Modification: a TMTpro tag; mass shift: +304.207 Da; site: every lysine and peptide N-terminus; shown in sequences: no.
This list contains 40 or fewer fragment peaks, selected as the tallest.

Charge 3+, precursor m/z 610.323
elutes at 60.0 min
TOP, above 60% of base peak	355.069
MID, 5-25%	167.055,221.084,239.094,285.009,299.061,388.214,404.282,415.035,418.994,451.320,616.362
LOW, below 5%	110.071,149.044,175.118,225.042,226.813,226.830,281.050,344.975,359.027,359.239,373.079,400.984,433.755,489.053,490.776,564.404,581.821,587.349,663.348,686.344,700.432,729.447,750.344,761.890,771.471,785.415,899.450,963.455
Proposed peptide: VPDIHNVALM[+15.9949]EDR (probable, 90%)
Mods: oxidation on M10; Theoretical neutral mass: 1827.9474 Da; Backbone bonds with an ion: 7 of 12; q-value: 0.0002; Measured neutral mass: 1827.947 Da; Order not fixed by the main ion series: P2-D3, A8-D12
Interpreted peaks:
m/z 110.07: immonium H
m/z 175.12: y1
m/z 404.28: b1
m/z 433.76: b5++
m/z 490.78: b6++
m/z 616.36: b3
m/z 686.34: y6-CH4SO
m/z 729.45: b4
m/z 750.34: y6
m/z 761.89: b11-NH3++
m/z 785.42: y7-CH4SO
m/z 963.46: y8

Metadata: The proteins were cleaved with trypsin. Note that the instrument was Orbitrap Fusion Lumos.